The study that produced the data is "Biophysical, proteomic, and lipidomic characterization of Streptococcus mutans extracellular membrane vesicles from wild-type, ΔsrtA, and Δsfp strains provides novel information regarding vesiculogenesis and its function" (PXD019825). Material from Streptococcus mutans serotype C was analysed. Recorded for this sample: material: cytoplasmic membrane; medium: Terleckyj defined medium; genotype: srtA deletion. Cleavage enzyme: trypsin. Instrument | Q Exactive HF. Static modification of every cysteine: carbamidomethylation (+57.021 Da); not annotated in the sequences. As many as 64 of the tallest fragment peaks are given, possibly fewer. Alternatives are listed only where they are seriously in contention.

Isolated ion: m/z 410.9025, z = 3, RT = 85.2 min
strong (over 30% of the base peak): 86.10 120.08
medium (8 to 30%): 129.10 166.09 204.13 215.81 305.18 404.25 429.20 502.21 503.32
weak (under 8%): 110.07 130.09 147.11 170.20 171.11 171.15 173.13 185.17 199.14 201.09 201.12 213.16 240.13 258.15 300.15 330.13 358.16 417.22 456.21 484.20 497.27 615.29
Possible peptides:
1. SGIEDILVVTGK, probability 99%
Formula: C54H95N13O19
Precursor mass error: -0.8 ppm
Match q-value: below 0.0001
From protein: UTP--glucose-1-phosphate uridylyltransferase (gluA, O66123)
Species: Streptococcus mutans
Order not shown by the fragments: S1-I3, E4-D5
Peak identities: 86.10 (L/I immonium), 129.10 (y1-H2O), 130.09 (y1-NH3), 147.11 (y1), 171.11 (int. GI), 171.15 (int. VV-CO), 173.13 (int. VT-CO), 185.17 (int. LV-CO), 199.14 (int. VV), 201.12 (int. VT), 204.13 (y2), 213.16 (int. LV), 240.13 (b3-H2O), 258.15 (b3), 300.15 (int. GIE), 305.18 (y3), 358.16 (int. IED), 404.25 (y4), 484.20 (b5-H2O), 502.21 (b5), 503.32 (y5), 615.29 (b6)